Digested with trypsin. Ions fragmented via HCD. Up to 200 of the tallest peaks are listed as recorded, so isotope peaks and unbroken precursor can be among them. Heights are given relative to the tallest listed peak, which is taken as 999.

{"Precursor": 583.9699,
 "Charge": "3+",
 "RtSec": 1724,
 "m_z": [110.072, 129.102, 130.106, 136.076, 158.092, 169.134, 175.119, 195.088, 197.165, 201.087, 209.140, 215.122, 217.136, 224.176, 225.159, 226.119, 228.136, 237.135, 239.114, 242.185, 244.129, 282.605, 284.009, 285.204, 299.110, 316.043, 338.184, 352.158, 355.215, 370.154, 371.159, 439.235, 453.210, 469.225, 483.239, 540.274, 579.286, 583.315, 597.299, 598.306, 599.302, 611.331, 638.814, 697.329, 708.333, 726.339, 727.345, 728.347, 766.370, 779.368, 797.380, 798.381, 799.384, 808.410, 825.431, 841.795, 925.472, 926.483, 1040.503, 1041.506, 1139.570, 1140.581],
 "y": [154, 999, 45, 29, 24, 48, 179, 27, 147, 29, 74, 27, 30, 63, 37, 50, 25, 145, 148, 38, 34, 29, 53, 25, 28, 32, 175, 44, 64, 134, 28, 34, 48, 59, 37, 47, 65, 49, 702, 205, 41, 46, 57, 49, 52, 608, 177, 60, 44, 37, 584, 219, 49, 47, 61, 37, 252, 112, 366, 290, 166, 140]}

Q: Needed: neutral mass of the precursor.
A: The neutral mass is 1748.888 Da, from (m/z − 1.00728) × 3.

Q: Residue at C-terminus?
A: R, arginine.

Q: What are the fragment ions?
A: 175.12 [y1 +R]; 338.18 [y2 +Y]; 439.24 [y3 +T]; 540.27 [y4 +T]; 597.30 [y5 +G]; 726.34 [y6 +E]; 797.38 [y7 +A]; 925.47 [y8 +K]; 1040.50 [y9 +D]; 1139.57 [y10 +V]; 638.81 [y11++ +H]; 242.19 [b2 +KL]; 611.33 [b5 +MTH]; 825.43 [b7 +VD]; 158.09 [y1-NH3]; 579.29 [y5-H2O]; 708.33 [y6-H2O]; 779.37 [y7-H2O]; 224.18 [b2-H2O]; 225.16 [b2-NH3]; 355.22 [b3-H2O]; 808.41 [b7-NH3]; 201.09 [internal-AE]; 209.14 [internal-HV-CO]; 237.14 [internal-HV]; 239.11 [internal-TH]; 244.13 [internal-DK]; 370.15 [internal-MTH]; 453.21 [internal-THVD]; 469.23 [internal-MTHV]; 483.24 [internal-LMTH]; 110.07 [imm(H)]; 136.08 [imm(Y)]; 371.16 [internal-MTH iso1]; 598.31 [y5 iso1]; 727.35 [y6 iso1]; 728.35 [y6 iso2]; 798.38 [y7 iso1]; 799.38 [y7 iso2]; 926.48 [y8 iso1]; 1041.51 [y9 iso1]; 1140.58 [y10 iso1]

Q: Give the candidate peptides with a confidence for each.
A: KLMTHVDKAEGTTYR
Estimated confidence: confident

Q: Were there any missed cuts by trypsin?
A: Uncut after K1 and K8; total 2.

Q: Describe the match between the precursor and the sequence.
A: Since the calculated m/z is 583.9699, the error works out to 0.0 ppm.

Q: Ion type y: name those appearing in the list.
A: y1, y2, y3, y4, y5, y6, y7, y8, y9, y10 and y11.